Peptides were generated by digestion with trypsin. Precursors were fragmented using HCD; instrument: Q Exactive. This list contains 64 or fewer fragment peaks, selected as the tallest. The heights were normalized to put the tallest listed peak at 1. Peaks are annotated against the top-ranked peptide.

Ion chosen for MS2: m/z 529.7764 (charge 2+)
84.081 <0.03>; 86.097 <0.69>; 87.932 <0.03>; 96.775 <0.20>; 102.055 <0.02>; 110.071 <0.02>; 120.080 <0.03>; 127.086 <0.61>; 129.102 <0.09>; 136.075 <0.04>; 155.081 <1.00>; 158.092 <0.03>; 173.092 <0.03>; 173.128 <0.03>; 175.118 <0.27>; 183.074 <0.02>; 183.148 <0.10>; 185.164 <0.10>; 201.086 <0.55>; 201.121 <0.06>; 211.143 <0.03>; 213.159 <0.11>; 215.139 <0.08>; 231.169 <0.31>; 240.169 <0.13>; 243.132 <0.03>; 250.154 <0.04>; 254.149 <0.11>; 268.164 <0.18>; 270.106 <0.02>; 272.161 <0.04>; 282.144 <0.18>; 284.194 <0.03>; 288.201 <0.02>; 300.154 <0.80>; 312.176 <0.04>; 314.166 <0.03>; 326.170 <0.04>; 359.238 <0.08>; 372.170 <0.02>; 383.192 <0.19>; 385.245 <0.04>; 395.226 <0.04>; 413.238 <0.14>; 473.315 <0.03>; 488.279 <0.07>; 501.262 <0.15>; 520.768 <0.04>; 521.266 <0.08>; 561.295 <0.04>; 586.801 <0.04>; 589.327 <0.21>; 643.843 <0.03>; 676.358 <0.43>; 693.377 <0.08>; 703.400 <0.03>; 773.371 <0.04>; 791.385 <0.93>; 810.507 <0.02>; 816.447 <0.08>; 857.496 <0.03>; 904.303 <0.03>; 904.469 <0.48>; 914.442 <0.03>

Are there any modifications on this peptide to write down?
Modifications to report: none.

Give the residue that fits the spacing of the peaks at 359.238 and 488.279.
Gap 129.041: glutamate (E), residue mass 129.043.

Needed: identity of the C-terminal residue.
Arginine [R].

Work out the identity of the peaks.
86.097 imm L/I | 102.055 imm E | 127.086 a2 | 155.081 b2 | 158.092 y1-NH3 | 173.092 int EA-CO | 175.118 y1 | 183.074 int EA-H2O | 183.148 int PL-CO | 201.086 int EA | 211.143 int PL | 240.169 a3 | 250.154 b3-H2O | 268.164 b3 | 288.201 y2 | 326.170 int PLD | 359.238 y3 | 383.192 b4 | 488.279 y4 | 501.262 y9 2+ | 520.768 prec-H2O 2+ | 521.266 prec-NH3 2+ | 589.327 y5 | 676.358 y6 | 773.371 y7-H2O | 791.385 y7 | 904.469 y8

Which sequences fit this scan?
GPLDSTEAIR - confident

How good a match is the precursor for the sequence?
The error is -2.0 ppm relative to the theoretical m/z of 529.7775.